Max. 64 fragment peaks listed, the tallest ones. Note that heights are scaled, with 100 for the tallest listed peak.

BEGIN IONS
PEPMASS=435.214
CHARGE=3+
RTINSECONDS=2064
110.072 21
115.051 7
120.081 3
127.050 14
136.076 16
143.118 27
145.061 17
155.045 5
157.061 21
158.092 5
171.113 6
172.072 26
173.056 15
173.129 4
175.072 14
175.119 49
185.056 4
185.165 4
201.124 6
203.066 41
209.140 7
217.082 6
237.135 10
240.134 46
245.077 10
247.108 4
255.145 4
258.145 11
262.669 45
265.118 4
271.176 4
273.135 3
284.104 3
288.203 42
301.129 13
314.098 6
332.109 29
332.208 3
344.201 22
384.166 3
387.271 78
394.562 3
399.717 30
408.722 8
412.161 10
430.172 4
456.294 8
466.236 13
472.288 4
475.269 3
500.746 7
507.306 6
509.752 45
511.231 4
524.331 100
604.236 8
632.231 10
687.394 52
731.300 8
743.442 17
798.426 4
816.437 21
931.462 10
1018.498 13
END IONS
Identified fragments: 175.119 -> y1 | 288.203 -> y2 | 387.271 -> y3 | 524.331 -> y4 | 262.669 -> y4²⁺ | 687.394 -> y5 | 344.201 -> y5²⁺ | 816.437 -> y6 | 408.722 -> y6²⁺ | 931.462 -> y7 | 466.236 -> y7²⁺ | 1018.498 -> y8 | 509.752 -> y8²⁺ | 173.056 -> b2 | 158.092 -> y1-NH3 | 271.176 -> y2-NH3 | 507.306 -> y4-NH3 | 798.426 -> y6-H2O | 399.717 -> y6-H2O²⁺ | 500.746 -> y8-H2O²⁺ | 155.045 -> b2-H2O | 145.061 -> a2 | 258.145 -> a3 | 143.118 -> int. GI-CO | 171.113 -> int. GI | 173.129 -> int. IS-CO | 175.072 -> int. SD-CO | 185.056 -> int. SD-H2O | 201.124 -> int. IS | 203.066 -> int. SD | 209.140 -> int. HV-CO | 217.082 -> int. DE-CO | 237.135 -> int. HV | 245.077 -> int. DE | 273.135 -> int. YH-CO | 301.129 -> int. YH | 314.098 -> int. SDE-H2O | 332.109 -> int. SDE | 412.161 -> int. EYH-H2O | 430.172 -> int. EYH | 110.072 -> imm(H) | 136.076 -> imm(Y)
Best candidate: N[Deamidated]GISDEYHVIR
Confidence: high
Other candidates: n/a
Formula: C56H86N16O20
Calculated monoisotopic mass: 1302.6204 Da
Cleavages seen: 9 of 10
Species: Homo sapiens
Measured neutral mass: 1302.620 Da
Residues the ladder does not order: N1-G2

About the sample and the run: The sample analysed here came from Homo sapiens. Fragmented by HCD.